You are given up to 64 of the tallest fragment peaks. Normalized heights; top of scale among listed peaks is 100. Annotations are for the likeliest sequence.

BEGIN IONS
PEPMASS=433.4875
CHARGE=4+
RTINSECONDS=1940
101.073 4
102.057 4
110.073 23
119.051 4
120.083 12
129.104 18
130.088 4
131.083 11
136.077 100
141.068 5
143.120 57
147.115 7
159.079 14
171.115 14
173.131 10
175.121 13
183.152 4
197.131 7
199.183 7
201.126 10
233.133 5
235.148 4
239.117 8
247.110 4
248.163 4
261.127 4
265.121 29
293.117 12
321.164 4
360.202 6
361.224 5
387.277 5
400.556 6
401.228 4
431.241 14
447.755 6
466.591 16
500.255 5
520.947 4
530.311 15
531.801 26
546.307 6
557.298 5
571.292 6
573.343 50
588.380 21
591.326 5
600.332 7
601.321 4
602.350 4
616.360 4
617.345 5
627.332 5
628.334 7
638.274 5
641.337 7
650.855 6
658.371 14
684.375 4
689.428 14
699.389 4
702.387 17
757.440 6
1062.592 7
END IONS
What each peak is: 175.121 (y1), 360.202 (y3), 431.241 (y4), 530.311 (y5), 658.371 (y6), 757.440 (y7), 447.755 (y8^2), 1062.592 (y10), 531.801 (y10^2), 600.332 (y11^2), 400.556 (y11^3), 699.389 (y13^2), 466.591 (y13^3), 520.947 (y14^3), 171.115 (b2), 601.321 (b11^2), 650.855 (b12^2), 143.120 (a2), 233.133 (internal-YP-CO), 239.117 (internal-TH), 261.127 (internal-YP), 101.073 (immonium Q), 110.073 (immonium H), 136.077 (immonium Y)
Match: GLYPTHPAHVQVAGQR, secure, 99%
Mass error: +11.3 ppm | Intensity explained: 51% | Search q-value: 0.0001 | Source protein: Methionyl-tRNA formyltransferase (fmt, A0A9Q3T043) | Protein's organism: Leuconostoc gasicomitatum | Observed mass: 1729.921 Da

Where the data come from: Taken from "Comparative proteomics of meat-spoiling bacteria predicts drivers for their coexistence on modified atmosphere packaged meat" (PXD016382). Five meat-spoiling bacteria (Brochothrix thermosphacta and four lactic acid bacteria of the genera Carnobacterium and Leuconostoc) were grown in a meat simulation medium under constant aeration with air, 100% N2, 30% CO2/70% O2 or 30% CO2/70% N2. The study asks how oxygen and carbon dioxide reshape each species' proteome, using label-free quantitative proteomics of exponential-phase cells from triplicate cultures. The protease used was trypsin. Spectra were recorded on Q Exactive HF-X using HCD fragmentation.